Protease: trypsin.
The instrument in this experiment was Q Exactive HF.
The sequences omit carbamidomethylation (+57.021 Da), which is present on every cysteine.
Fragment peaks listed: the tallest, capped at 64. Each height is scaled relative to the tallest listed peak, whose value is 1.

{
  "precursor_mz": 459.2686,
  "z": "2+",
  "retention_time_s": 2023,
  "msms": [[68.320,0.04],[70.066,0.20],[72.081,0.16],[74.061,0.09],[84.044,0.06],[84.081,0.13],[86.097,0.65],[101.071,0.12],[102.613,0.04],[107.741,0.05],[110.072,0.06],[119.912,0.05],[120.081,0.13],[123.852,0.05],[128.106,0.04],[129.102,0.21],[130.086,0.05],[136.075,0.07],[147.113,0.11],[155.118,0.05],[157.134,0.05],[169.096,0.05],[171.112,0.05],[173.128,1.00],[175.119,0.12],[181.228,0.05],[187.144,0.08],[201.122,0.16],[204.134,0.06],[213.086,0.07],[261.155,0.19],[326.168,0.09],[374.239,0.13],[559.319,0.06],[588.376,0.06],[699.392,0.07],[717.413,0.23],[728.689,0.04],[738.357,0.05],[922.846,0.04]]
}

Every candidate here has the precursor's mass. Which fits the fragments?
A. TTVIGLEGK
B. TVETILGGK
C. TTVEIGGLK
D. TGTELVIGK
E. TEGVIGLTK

B fits best. Compare the matched b and y ions: 2 for A, 7 for B, 2 for C, 2 for D and 1 for E.

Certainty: very strong
What each peak is: 72.081: Imm-V | 74.061: a1 | 84.044: Imm-E-H2O | 84.081: Imm-K-NH3 | 86.097: Imm-L/I | 129.102: y1-H2O | 130.086: y1-NH3 | 147.113: y1 | 171.112: LG internal | 173.128: a2 | 201.122: b2 | 204.134: y2 | 261.155: y3 | 374.239: y4 | 588.376: y6 | 717.413: y7